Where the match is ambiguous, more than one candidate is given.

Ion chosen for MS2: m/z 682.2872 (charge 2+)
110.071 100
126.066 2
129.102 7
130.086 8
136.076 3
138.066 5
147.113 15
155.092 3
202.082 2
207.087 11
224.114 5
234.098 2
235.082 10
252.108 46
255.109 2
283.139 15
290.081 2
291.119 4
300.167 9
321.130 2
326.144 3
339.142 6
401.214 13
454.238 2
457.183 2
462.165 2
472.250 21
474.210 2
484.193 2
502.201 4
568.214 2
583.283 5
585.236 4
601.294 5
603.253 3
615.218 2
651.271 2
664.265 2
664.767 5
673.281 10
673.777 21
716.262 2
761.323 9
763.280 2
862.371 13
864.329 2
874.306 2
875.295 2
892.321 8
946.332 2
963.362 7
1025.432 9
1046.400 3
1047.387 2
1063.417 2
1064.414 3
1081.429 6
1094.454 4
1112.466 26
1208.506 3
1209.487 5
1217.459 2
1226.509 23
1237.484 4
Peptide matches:
1) HNSYTC(cam)EATH(ox)K (0.90)
PTMs: carbamidomethylation on C6 and oxidation on H10
Elemental formula: C55H82N18O21S
Calculated monoisotopic mass: 1362.5623 Da
Mass error: -1.8 ppm
Explained intensity: 90%
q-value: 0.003
Neutral mass: 1362.560 Da
Order not fixed by the main ion series: none
Peak labels:
110.071	imm(H)
252.108	b2
1112.466	y9
1226.509	y10
673.777	precursor-NH3^2+
472.250	y4
283.139	y2-NH3
147.113	y1
862.371	y7
401.214	y3
673.281	precursor-H2O^2+
235.082	b2-NH3
300.167	y2
1025.432	y8
761.323	y6
130.086	y1-NH3
892.321	b7
963.362	b8
129.102	y1-H2O
339.142	b3
583.283	y5-H2O
1209.487	y10-NH3
601.294	y5
224.114	a2
1094.454	y9-H2O
502.201	b4
585.236	b5-H2O
1208.506	y10-H2O
1064.414	b9
603.253	b5
326.144	ATH(ox) internal
136.076	imm(Y)
1046.400	b9-H2O
321.130	b3-H2O
763.280	b6
454.238	y4-H2O
1047.387	b9-NH3
1217.459	b10
255.109	TH(ox) internal
462.165	TC(cam)EA internal
484.193	b4-H2O
874.306	b7-H2O
202.082	NS internal
864.329	a7
875.295	b7-NH3
290.081	C(cam)E internal
946.332	b8-NH3
474.210	a4
234.098	b2-H2O

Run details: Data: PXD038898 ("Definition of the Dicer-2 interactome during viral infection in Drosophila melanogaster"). The biological material was derived from Drosophila melanogaster. Sample conditions: material: whole adult flies; extract: anti-GFP immunoprecipitate. Digestion was done with trypsin. Data acquired on Q Exactive.